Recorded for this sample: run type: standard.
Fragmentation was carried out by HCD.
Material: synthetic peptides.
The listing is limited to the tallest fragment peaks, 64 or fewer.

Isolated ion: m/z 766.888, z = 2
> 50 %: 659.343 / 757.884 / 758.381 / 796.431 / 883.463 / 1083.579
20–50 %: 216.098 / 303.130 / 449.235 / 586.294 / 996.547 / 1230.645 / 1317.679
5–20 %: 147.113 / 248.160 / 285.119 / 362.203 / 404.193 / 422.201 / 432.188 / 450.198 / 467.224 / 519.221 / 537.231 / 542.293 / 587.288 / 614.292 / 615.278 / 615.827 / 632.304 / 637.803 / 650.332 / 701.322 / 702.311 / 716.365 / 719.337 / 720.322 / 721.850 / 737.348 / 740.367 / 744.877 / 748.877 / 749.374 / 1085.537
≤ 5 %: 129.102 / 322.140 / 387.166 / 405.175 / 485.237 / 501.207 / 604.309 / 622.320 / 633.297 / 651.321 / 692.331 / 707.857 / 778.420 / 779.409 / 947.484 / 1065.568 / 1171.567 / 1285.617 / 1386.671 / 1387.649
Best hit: TNSFSLSPLHSNTK [0.99]
Modified residues: none | Molecular formula: C66H105N19O23 | Share of listed intensity explained: 86% | Bond coverage: 12 of 13 | Residues whose order the peaks leave open: P8-L9
Peak assignments: y1-18 (129.10) | y1 (147.11) | b2 (216.10) | y2 (248.16) | b3-18 (285.12) | b3 (303.13) | internal SFS (322.14) | y3 (362.20) | a4 (422.20) | b4-18 (432.19) | y4 (449.24) | b4 (450.20) | b5-18 (519.22) | b5 (537.23) | y10^2 (542.29) | y5 (586.29) | y11^2 (615.83) | b6-18 (632.30) | y12-18^2 (650.33) | y12^2 (659.34) | y13-17^2 (707.86) | y13^2 (716.37) | b7-18 (719.34) | b7-17 (720.32) | b7 (737.35) | precursor-18^2 (757.88) | precursor-17^2 (758.38) | y7-18 (778.42) | y7-17 (779.41) | y7 (796.43) | y8 (883.46) | b9 (947.48) | y9 (996.55) | y10-18 (1065.57) | y10 (1083.58) | b11 (1171.57) | y11 (1230.65) | b12 (1285.62) | y12 (1317.68) | b13 (1386.67)